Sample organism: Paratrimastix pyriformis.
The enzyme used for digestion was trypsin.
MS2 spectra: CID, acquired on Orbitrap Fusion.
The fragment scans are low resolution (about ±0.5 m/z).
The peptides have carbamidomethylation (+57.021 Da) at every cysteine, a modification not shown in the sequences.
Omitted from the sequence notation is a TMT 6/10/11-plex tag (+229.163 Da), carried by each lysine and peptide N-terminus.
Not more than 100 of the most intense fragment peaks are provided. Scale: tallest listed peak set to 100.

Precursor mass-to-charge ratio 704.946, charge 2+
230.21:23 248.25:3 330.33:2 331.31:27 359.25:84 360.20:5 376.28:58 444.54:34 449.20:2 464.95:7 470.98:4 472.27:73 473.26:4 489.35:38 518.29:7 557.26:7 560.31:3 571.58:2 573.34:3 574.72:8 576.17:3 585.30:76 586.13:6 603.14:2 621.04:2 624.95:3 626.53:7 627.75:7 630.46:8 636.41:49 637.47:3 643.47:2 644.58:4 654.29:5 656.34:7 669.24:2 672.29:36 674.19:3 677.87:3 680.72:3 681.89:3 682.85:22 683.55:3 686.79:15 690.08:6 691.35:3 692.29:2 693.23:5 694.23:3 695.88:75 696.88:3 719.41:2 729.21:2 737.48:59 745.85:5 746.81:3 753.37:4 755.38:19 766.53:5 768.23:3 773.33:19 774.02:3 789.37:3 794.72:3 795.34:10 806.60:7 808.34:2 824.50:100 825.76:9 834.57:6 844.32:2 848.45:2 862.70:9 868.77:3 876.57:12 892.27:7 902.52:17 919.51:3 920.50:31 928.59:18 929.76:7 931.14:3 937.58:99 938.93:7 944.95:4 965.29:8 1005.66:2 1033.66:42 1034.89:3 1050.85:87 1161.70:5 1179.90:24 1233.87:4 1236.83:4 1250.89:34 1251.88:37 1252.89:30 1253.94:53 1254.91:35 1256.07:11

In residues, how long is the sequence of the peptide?
It contains 8 residues.

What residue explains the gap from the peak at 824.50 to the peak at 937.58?
The step is 113.08; leucine or isoleucine (L/I) has residue mass 113.08 and matches it.

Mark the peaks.
m/z 376.28: y1
m/z 489.35: y2
m/z 636.41: y3
m/z 737.48: y4
m/z 824.50: y5
m/z 937.58: y6
m/z 1050.85: y7
m/z 359.25: b1
m/z 472.27: b2
m/z 585.30: b3
m/z 672.29: b4
m/z 773.33: b5
m/z 920.50: b6
m/z 1033.66: b7
m/z 719.41: y4-H2O
m/z 919.51: y6-H2O
m/z 755.38: b5-H2O
m/z 902.52: b6-H2O
m/z 331.31: a1
m/z 1005.66: a7
m/z 695.88: p-H2O^2
m/z 360.20: b1 isotope
m/z 473.26: b2 isotope
m/z 586.13: b3 isotope
m/z 637.47: y3 isotope

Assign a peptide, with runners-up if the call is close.
EILSTFLK
Assignment confidence: confident, 99%

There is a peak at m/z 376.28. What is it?
Ion y1 is the peak at m/z 376.28: the last residue (K), charge 1+.

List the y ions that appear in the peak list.
y1, y2, y3, y4, y5, y6 and y7.

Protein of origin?
Ribose 5-phosphate isomerase B (PAPYR_7787, A0ABQ8UER4), residues 122 to 129.

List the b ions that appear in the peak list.
b1, b2, b3, b4, b5, b6 and b7.